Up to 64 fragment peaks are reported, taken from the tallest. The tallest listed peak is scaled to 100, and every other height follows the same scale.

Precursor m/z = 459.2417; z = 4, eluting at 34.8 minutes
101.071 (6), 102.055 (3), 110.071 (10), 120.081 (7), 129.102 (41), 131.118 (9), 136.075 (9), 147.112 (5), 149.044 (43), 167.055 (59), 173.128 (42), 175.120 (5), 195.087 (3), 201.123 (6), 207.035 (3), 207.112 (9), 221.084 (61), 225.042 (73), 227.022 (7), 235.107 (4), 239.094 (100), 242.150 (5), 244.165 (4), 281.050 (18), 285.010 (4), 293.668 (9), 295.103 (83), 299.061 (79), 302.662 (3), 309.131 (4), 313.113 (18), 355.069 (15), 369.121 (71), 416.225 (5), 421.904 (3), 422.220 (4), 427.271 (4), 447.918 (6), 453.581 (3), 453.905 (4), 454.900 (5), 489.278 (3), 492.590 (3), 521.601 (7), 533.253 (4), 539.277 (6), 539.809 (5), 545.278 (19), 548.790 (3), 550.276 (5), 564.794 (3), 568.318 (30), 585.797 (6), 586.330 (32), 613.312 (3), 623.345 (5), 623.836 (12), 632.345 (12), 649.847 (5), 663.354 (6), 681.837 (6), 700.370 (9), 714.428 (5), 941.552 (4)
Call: TVASLHEGSKEGRAYTK
Assignment confidence: probable
Monoisotopic mass: 1832.9381 Da
Precursor error: -0.2 ppm
Bond coverage: 7 of 16
Order not fixed by the main ion series: T1-V2, G8-T16
What each peak is:
imm. E	102.055
imm. H	110.071
y1-H2O+	129.102
imm. Y	136.075
y1+	147.112
a2+	173.128
b2+	201.123
a3+	244.165
y12+++	454.900
y13+++	492.590
y14+++	521.601
y15+++	545.278
y10++	548.790
y11++	613.312
y12++	681.837
Probably co-isolated: LQGHNIKPSVQR (3+, m/z 459.60): y1+ 175.120, b2+ 242.150, y4+ 489.278, y5+ 586.330, b6+ 663.354, y6+ 714.428, y8+ 941.552

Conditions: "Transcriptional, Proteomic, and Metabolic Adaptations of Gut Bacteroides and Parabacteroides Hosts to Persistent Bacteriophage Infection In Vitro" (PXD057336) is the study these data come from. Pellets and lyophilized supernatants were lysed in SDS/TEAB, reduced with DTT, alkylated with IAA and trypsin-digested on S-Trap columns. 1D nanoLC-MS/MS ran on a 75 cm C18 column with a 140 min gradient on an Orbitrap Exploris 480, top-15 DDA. Peptides were produced with trypsin as the protease. Fragmentation was carried out by HCD, with Orbitrap Exploris 480 as the instrument.